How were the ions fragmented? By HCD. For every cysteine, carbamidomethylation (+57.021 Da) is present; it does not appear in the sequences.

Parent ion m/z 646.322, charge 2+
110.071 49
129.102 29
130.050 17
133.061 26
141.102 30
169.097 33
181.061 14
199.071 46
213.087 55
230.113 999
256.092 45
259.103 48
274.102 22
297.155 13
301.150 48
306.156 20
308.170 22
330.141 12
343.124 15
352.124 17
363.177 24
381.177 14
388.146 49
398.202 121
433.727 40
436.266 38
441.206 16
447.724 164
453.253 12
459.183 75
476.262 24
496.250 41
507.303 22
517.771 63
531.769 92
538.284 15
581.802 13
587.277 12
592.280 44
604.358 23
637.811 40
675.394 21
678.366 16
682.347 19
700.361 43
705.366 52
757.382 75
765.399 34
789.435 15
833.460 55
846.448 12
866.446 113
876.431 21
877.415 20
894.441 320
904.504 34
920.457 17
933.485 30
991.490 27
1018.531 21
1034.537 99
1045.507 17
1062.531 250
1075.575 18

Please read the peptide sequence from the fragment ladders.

A precursor at m/z 646.322 with charge 2+ means a neutral mass of 1290.629 Da.

Beginning at water plus a proton (19.018), read the y ions from the C-terminus:
y1 133.061: +114.043 = N
y2 230.113: +97.052 = P
y3 301.150: +71.037 = A
y4 398.202: +97.052 = P
y6 592.280: +194.078 = maybe G + H; order not shown
y7 705.366: +113.086 = L/I
y8 833.460: +128.094 = K
y9 904.504: +71.044 = A
Intact peptide (MH+) less the final y ion: 387.13 = a stretch that the mass alone does not identify

Reading from the N-terminal end, the b series starts at a proton (1.007):
b1 130.050: +129.043 = a gap consistent with E
b3 274.102: +144.052 = maybe G + S; order not shown
b4 388.146: +114.044 = N
b5 459.183: +71.037 = A
b6 587.277: +128.094 = K
b7 700.361: +113.084 = L/I
b8 757.382: +57.021 = G
b9 894.441: +137.059 = H
b10 991.490: +97.049 = P
b11 1062.531: +71.041 = A
Final b -> MH+ less water: 211.10 = maybe N + P; order not shown

So far the sequence reads <gap 129.043><gap 144.052>NAKLGHPAPN, with masses in place of the unread parts. Each L may be isoleucine.

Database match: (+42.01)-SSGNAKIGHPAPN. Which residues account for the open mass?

Gap 129.043 -> (+42.01)-S (129.043)
Gap 144.052 -> SG (144.053)
Peptide mass: 1290.632 Da (calculated).

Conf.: 99%
Fragment annotation:
| m/z | ion |
|---|---|
| 110.071 | imm H |
| 130.050 | b1 |
| 133.061 | y1 |
| 141.102 | int. PA-CO |
| 169.097 | int. PA |
| 199.071 | b2-H2O |
| 213.087 | y2-NH3 |
| 230.113 | y2 |
| 256.092 | b3-H2O |
| 259.103 | int. SGN |
| 274.102 | b3 |
| 301.150 | y3 |
| 306.156 | int. HPA |
| 308.170 | int. IGH |
| 330.141 | int. SGNA |
| 363.177 | int. GHPA |
| 381.177 | y4-NH3 |
| 388.146 | b4 |
| 398.202 | y4 |
| 436.266 | int. KIGH |
| 447.724 | b9²⁺ |
| 459.183 | b5 |
| 496.250 | b10²⁺ |
| 531.769 | b11²⁺ |
| 538.284 | y11²⁺ |
| 581.802 | y12²⁺ |
| 587.277 | b6 |
| 592.280 | y6 |
| 637.811 | precursor-NH3²⁺ |
| 682.347 | b7-H2O |
| 700.361 | b7 |
| 705.366 | y7 |
| 757.382 | b8 |
| 833.460 | y8 |
| 866.446 | a9 |
| 876.431 | b9-H2O |
| 877.415 | b9-NH3 |
| 894.441 | b9 |
| 904.504 | y9 |
| 991.490 | b10 |
| 1034.537 | a11 |
| 1045.507 | b11-NH3 |
| 1062.531 | b11 |